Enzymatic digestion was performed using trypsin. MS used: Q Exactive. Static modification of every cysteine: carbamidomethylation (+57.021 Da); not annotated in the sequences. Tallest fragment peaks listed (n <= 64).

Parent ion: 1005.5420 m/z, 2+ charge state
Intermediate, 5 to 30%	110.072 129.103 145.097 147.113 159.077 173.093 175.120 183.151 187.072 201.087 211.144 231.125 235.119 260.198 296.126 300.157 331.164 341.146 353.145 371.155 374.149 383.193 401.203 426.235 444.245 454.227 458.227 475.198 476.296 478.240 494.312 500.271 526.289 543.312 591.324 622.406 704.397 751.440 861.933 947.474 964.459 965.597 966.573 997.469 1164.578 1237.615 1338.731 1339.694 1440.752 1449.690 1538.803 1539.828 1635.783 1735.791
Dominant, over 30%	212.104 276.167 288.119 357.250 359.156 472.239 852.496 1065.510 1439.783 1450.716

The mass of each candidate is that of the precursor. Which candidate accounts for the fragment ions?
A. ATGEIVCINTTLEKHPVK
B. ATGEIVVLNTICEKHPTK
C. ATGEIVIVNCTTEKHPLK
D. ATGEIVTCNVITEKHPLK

D
Per candidate, the matched b and y ions number 5 for A, 5 for B, 11 for C and 13 for D.

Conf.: 99%
Assigned peaks: 110.07 is imm. H | 129.10 is y(1)-H2O | 145.10 is a(2) | 147.11 is y(1) | 173.09 is b(2) | 212.10 is b(3)-H2O | 260.20 is y(2) | 288.12 is int TGE | 300.16 is int GEI | 331.16 is a(4) | 341.15 is b(4)-H2O | 357.25 is y(3) | 359.16 is b(4) | 374.15 is int CNV | 401.20 is int TGEI | 444.25 is a(5) | 454.23 is b(5)-H2O | 472.24 is b(5) | 475.20 is int VTCN | 494.31 is y(4) | 622.41 is y(5) | 751.44 is y(6) | 852.50 is y(7) | 965.60 is y(8) | 1338.73 is y(11) | 1439.78 is y(12)